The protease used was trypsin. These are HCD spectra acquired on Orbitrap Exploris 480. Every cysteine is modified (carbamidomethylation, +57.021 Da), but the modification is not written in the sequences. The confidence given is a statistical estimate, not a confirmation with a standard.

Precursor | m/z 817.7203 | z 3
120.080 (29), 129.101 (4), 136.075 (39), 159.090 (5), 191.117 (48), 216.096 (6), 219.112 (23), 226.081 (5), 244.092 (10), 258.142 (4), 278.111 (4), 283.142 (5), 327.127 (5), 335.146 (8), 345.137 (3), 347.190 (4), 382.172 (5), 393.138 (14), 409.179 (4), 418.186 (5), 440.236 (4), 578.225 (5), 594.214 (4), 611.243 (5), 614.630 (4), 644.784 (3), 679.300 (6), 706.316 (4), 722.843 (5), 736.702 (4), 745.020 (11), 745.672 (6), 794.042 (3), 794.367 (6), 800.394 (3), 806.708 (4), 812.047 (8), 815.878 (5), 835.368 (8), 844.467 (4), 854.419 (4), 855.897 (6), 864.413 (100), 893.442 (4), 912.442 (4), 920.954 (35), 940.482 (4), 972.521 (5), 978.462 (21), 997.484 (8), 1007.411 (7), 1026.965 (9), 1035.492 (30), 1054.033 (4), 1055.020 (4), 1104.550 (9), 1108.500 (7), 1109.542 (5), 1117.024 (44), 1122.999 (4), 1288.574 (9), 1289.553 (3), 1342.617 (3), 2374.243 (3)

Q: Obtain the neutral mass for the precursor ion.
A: Applying (m/z − 1.00728) × 3 yields 2450.139 Da.

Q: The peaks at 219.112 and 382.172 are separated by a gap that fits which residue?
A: The interval measures 163.060 and matches tyrosine (Y), residue mass 163.063.

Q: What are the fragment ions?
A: [(120.080, "imm(F)"), (136.075, "imm(Y)"), (159.090, "imm(W)"), (191.117, "a2"), (216.096, "int. NE-CO"), (219.112, "b2"), (226.081, "int. NE-H2O"), (244.092, "int. NE"), (258.142, "int. EK"), (278.111, "int. YN"), (335.146, "y2"), (382.172, "b3"), (393.138, "int. YND"), (409.179, "y6-H2O^2"), (418.186, "y6^2"), (440.236, "int. PWR"), (578.225, "y4"), (594.214, "b5-NH3"), (611.243, "b5"), (644.784, "y11^2"), (706.316, "b6-H2O"), (722.843, "y12^2"), (800.394, "b14-NH3^2"), (812.047, "precursor-NH3^3"), (815.878, "y13^2"), (835.368, "y6"), (855.897, "y14-NH3^2"), (864.413, "y14^2"), (912.442, "y15-NH3^2"), (920.954, "y15^2"), (978.462, "y16^2"), (1007.411, "y8"), (1026.965, "y17-NH3^2"), (1035.492, "y17^2"), (1108.500, "y18-NH3^2"), (1117.024, "y18^2"), (1288.574, "y11")]

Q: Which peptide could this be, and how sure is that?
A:
#1 AFYNDLPWRPAIGDEKNECR [secure, 99%]

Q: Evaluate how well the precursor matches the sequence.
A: From the calculated m/z, 817.7219, an error of -1.9 ppm follows.